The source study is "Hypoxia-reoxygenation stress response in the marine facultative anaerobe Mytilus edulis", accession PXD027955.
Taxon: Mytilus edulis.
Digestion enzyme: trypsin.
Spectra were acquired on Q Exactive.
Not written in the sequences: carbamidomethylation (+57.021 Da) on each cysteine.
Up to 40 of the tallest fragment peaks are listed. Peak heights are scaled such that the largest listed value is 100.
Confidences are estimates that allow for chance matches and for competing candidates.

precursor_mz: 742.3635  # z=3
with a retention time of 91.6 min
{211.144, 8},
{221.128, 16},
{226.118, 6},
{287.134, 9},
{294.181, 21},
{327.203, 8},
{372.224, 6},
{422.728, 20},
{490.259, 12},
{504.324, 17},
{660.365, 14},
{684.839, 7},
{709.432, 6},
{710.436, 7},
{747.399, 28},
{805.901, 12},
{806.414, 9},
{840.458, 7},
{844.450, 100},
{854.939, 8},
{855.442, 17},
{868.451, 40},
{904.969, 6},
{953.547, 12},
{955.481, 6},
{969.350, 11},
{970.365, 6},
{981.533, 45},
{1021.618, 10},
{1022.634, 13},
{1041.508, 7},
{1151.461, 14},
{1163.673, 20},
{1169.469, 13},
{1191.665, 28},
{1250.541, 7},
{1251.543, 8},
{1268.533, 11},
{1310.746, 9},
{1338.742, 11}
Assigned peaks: 490.259: y5 | 660.365: y7 +GI | 747.399: y8 +S | 844.450: y9 +P | 422.728: y9++ | 969.350: b8 | 1169.469: b10 +LS | 1268.533: b11 +V | 1151.461: b10-H2O | 1250.541: b11-H2O | 221.128: a2 | 211.144: int. IP | 1251.543: b11-H2O iso1
What it could be:
* TFDCSDKDLSVIPSGISNAAK | good, 90%
Modified residues: only the fixed ones; Chemical formula: C94H153N25O35S; Calculated monoisotopic mass: 2224.0682 Da; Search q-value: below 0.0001; Source protein: Uncharacterized protein (MEDL_62856, A0A8S3V091); Species: Mytilus edulis; Precursor neutral mass: 2224.069 Da; Order taken from the database: T1-D8, L9-S10, G15-I16, S17-K21